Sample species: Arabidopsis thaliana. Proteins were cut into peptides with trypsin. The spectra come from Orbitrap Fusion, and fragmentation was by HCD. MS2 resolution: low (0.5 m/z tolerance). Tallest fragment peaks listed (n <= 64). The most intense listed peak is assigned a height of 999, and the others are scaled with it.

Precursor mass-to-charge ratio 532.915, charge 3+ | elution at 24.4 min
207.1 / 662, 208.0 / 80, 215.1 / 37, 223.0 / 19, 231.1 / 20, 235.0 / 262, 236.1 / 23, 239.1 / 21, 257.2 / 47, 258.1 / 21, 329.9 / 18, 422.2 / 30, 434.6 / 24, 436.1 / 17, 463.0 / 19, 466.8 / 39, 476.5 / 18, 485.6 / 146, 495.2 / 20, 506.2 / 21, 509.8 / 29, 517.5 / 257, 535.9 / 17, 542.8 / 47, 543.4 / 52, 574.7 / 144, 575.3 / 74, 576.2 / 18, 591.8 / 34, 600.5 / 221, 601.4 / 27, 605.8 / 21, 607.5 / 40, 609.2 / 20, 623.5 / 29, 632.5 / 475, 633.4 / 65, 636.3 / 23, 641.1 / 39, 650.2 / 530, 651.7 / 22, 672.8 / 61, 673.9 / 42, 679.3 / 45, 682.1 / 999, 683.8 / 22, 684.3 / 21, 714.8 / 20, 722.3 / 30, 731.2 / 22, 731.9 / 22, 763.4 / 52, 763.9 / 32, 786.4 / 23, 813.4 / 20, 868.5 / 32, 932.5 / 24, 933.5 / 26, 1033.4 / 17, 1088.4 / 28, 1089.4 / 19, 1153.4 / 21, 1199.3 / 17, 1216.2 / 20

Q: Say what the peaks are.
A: [(682.1, "y11++"), (207.1, "a2"), (632.5, "y10++"), (235.0, "b2"), (517.5, "y8++"), (574.7, "y9++"), (763.4, "y12++"), (257.2, "y2-H2O"), (679.3, "y5"), (466.8, "y7++"), (422.2, "y3"), (932.5, "y7")]

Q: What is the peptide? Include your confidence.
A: AYVDDTPREQM[+15.9949]QK
ID confidence: very strong

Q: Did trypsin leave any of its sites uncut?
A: missed=1; after R8.